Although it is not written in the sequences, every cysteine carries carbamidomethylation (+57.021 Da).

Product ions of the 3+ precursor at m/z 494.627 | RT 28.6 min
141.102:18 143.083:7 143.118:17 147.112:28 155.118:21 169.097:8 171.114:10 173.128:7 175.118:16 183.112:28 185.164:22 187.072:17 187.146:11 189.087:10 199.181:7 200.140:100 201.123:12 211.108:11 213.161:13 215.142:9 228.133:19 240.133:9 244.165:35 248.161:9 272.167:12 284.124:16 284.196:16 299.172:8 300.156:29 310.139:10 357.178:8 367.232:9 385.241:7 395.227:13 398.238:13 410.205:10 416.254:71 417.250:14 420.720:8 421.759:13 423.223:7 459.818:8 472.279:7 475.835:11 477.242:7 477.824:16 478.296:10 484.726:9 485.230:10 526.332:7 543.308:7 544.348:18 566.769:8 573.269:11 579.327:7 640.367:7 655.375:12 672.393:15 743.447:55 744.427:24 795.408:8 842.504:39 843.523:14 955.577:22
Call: NLEGIIVAQKPATK
Estimated probability: 0.99
Mods: none | Monoisotopic mass: 1480.8613 Da | Explained intensity: 59% | Protein's organism: Homo sapiens | Order not shown by the fragments: N1-L2, G4-I5, P11-A12
Marked peaks:
141.102 internal-PA-28
143.118 internal-GI-28
147.112 y1
169.097 internal-PA
171.114 internal-GI
185.164 internal-IV-28
187.072 internal-EG
200.140 a2
211.108 b2-17
213.161 internal-IV
228.133 b2
248.161 y2
284.196 internal-GII
299.172 internal-VAQ
300.156 internal-LEG
357.178 b3
398.238 y4-18
416.254 y4
421.759 y8^2
478.296 y9^2
526.332 y5-18
544.348 y5
640.367 b6
655.375 y6-17
672.393 y6
743.447 y7
842.504 y8
955.577 y9

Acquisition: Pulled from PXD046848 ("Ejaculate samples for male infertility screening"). The biological source of the sample is Homo sapiens. Experimental condition: material: whole ejaculate; clinical group: healthy normozoospermic fertile. Proteolysis: trypsin. Mass spectrometer used: Q Exactive HF.